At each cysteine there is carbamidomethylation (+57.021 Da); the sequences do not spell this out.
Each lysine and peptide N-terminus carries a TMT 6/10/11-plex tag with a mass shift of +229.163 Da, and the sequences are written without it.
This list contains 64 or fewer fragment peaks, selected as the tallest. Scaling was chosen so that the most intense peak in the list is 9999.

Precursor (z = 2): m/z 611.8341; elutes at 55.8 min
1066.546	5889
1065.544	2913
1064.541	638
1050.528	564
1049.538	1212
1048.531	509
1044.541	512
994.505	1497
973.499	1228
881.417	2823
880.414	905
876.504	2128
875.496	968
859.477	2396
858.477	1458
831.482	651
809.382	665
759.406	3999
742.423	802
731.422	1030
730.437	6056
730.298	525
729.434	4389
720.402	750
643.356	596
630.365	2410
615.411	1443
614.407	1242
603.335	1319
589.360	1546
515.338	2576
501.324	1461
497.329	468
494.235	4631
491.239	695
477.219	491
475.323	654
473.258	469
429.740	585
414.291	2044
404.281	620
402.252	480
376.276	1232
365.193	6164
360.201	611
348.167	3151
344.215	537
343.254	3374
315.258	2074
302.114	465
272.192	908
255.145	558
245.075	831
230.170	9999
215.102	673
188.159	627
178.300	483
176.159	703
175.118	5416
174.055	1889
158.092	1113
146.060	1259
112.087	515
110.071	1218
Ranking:
#1 LATVDEW[+3.9949]R, 90%
Modified residues: oxidation to kynurenine on W7 | Mass error: -1.6 ppm | Backbone bonds with an ion: 7 of 7 | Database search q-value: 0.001 | Protein match: N-acylneuraminate cytidylyltransferase (Cmas, Q99KK2) | Taxon: Mus musculus | Order taken from the database: none
Identified fragments: [(230.170, "cleaved tag"), (365.193, "y(2)"), (175.118, "y(1)"), (494.235, "y(3)"), (729.434, "b(5)"), (343.254, "b(1)"), (348.167, "y(2)-17"), (515.338, "b(3)"), (315.258, "a(1)"), (414.291, "b(2)"), (858.477, "b(6)"), (614.407, "b(4)"), (158.092, "y(1)-17"), (880.414, "y(7)"), (809.382, "y(6)"), (112.087, "imm R-17"), (497.329, "b(3)-18")]

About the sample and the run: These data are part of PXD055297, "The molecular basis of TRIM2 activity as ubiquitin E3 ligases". The study covers Homo sapiens and Mus musculus. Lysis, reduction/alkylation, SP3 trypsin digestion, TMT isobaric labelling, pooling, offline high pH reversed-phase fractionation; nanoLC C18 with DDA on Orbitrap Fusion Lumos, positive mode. The sample: method: TMT isobaric labelling, high pH reversed-phase fractionation, nanoLC-MS/MS DDA; fraction: fraction 10. The peptides result from digestion with trypsin. Fragmentation used: HCD.